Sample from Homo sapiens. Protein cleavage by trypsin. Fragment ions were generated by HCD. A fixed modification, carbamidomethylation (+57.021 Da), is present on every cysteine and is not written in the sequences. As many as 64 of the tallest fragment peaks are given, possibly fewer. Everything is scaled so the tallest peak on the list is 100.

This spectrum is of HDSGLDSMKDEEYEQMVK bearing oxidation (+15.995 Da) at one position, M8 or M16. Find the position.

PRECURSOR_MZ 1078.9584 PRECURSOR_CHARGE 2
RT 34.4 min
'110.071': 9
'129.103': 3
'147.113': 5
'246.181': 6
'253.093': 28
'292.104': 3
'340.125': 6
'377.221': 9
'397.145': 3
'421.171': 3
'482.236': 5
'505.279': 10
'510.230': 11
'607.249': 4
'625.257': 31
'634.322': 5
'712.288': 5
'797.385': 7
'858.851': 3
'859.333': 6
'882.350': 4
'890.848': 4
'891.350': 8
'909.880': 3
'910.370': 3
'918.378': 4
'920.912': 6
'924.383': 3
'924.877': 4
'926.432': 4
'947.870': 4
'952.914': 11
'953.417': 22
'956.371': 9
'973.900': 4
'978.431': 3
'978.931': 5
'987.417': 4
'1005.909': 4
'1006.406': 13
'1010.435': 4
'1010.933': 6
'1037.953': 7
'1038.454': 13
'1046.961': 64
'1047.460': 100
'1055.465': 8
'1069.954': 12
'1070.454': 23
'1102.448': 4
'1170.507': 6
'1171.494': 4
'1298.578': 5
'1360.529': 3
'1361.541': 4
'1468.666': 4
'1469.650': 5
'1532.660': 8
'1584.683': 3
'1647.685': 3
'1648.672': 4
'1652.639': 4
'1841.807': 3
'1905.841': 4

Answer: M8 (HDSGLDSM[Oxidation]KDEEYEQMVK). Supporting ion data: y3 at 377.221, y4 at 505.279 and y8 at 1055.465. Fit: M8, not M16.

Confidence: 99%
Peak assignments: 110.071 is H immonium | 129.103 is y1-H2O | 147.113 is y1 | 246.181 is y2 | 253.093 is b2 | 340.125 is b3 | 377.221 is y3 | 397.145 is b4 | 421.171 is int. YEQ | 482.236 is a5 | 505.279 is y4 | 510.230 is b5 | 607.249 is b6-H2O | 625.257 is b6 | 634.322 is y5 | 712.288 is b7 | 797.385 is y6 | 859.333 is b8 | 890.848 is b15^2 | 891.350 is b15^2+i | 920.912 is y16-CH4SO^2 | 926.432 is y7 | 952.914 is y16^2 | 953.417 is y16^2+i | 956.371 is b16^2 | 978.431 is y17-CH4SO^2 | 978.931 is y17-CH4SO^2+i | 987.417 is b9 | 1005.909 is b17^2 | 1010.435 is y17^2 | 1010.933 is y17^2+i | 1038.454 is y8-NH3 | 1046.961 is prec-CH4SO^2 | 1047.460 is prec-CH4SO^2+i | 1055.465 is y8 | 1069.954 is prec-H2O^2 | 1070.454 is prec-NH3^2 | 1102.448 is b10 | 1170.507 is y9 | 1360.529 is b12 | 1361.541 is b12+i | 1468.666 is y12-CH4SO | 1532.660 is y12 | 1647.685 is y13 | 1652.639 is b14